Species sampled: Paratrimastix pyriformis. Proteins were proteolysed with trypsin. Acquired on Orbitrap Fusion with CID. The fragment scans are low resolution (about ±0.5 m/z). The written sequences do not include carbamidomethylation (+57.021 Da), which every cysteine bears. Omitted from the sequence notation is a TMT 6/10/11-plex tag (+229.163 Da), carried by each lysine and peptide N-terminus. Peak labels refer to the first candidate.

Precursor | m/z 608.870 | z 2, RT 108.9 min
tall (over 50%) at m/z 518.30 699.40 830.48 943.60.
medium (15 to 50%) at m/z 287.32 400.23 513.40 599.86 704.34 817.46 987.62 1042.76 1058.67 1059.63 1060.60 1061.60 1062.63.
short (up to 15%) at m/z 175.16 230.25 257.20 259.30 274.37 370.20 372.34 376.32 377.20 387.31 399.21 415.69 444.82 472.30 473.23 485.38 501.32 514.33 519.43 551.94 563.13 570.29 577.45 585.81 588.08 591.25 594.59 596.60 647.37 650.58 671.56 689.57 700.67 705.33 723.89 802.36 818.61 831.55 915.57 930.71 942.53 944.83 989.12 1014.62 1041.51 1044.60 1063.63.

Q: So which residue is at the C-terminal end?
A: R (arginine).

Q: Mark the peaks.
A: 175.16 y1 +R, 387.31 y3 +IV, 518.30 y4 +M, 647.37 y5 +E, 704.34 y6 +G, 817.46 y7 +I, 930.71 y8 +L, 287.32 b1 +G, 400.23 b2 +L, 513.40 b3 +I, 570.29 b4 +G, 699.40 b5 +E, 830.48 b6 +M, 943.60 b7 +I, 1042.76 b8 +V, 257.20 y2-NH3, 370.20 y3-NH3, 501.32 y4-NH3, 259.30 a1, 372.34 a2, 485.38 a3, 915.57 a7, 1014.62 a8, 599.86 precursor-H2O++, 514.33 b3 isotope, 519.43 y4 isotope, 705.33 y6 isotope, 818.61 y7 isotope, 831.55 b6 isotope

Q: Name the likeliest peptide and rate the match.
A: {"GLIGEMIVR": 0.99}